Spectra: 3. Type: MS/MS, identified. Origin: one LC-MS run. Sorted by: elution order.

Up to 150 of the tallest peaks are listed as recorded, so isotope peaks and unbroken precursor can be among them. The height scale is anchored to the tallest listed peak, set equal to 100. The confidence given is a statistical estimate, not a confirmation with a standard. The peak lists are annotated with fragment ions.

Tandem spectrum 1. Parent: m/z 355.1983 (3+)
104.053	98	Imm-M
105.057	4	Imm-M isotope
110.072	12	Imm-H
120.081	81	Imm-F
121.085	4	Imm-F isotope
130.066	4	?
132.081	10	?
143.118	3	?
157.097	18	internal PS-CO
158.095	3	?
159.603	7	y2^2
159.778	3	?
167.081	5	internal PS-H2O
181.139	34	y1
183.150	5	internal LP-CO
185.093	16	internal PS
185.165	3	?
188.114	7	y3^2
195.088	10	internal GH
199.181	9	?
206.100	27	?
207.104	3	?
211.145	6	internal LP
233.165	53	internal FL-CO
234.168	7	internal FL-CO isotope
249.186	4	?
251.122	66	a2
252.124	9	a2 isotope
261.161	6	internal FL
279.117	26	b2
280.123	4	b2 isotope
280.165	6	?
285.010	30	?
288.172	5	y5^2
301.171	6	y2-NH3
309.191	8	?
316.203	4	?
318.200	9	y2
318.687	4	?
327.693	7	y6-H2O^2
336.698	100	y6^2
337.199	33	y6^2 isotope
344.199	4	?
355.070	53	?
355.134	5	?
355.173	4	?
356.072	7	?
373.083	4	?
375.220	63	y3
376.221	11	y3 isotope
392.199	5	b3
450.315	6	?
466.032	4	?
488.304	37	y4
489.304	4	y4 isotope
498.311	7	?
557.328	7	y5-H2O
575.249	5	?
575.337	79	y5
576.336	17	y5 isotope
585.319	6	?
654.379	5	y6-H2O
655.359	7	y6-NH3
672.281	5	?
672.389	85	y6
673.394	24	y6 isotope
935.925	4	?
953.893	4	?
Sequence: MFLPSLGHR(+6.02) [very high, 99%]
Formula: C42[13C]6H76N14O11S

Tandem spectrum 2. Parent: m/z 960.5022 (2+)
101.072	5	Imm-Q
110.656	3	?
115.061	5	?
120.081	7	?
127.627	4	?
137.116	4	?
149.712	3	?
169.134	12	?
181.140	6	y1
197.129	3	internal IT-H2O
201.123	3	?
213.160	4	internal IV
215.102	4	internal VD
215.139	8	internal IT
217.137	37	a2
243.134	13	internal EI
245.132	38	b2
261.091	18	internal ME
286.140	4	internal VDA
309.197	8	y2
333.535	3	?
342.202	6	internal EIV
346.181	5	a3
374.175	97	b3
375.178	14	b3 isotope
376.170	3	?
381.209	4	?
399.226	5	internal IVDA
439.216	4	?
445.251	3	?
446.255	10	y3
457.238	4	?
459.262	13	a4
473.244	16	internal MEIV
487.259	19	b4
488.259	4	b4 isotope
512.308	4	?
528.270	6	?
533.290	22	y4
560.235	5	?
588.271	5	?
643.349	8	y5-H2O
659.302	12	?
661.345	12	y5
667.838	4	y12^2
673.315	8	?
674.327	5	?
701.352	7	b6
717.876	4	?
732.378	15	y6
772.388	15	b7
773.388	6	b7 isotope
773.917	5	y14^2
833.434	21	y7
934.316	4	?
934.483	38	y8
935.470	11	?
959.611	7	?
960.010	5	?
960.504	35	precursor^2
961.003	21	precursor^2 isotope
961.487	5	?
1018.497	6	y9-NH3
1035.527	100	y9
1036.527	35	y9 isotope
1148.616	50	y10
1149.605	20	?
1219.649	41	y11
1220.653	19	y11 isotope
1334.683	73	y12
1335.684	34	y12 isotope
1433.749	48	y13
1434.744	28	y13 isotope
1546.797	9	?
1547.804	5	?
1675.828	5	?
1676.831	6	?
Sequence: IMEIVDAITTTAQSHQR(+6.02) [very high, 99%]
Formula: C74[13C]6H136N24O28S

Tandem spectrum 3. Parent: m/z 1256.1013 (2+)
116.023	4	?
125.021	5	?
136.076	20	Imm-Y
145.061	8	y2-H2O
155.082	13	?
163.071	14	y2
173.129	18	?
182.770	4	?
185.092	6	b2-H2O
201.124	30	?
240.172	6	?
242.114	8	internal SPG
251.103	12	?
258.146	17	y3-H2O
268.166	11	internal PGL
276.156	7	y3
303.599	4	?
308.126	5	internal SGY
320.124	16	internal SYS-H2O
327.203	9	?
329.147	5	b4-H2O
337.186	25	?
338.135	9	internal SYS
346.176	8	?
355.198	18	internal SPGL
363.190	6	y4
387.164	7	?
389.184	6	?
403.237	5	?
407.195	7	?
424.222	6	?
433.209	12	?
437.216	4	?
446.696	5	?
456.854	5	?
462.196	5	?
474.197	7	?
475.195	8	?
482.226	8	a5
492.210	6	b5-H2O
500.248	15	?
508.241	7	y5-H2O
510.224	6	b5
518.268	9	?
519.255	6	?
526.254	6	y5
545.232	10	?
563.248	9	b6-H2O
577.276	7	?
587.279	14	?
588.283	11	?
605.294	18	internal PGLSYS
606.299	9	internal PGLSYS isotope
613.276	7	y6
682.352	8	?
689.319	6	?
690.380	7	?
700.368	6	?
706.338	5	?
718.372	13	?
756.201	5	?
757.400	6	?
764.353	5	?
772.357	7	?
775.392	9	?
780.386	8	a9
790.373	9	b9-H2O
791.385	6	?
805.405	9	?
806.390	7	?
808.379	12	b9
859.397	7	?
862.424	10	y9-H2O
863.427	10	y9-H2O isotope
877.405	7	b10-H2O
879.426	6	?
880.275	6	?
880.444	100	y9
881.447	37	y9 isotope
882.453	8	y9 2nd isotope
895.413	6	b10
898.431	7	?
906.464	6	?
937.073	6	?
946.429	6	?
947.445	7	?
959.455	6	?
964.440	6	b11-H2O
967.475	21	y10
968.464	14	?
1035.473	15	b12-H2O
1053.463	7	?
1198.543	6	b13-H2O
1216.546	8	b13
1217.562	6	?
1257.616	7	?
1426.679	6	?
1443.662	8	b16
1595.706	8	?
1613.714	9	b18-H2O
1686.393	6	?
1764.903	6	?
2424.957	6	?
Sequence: TTSGYAGGLSSAYGGLTSPGLSYSLGS [high, 90%]
Formula: C109H167N27O41

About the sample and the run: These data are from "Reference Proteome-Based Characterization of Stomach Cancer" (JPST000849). Organism(s): Homo sapiens. Recorded for this sample: strain: SNU-1; material: cells; health: stomach cancer; fraction: fraction 7. Digestion of the proteins employed trypsin. Acquired on Q Exactive with HCD.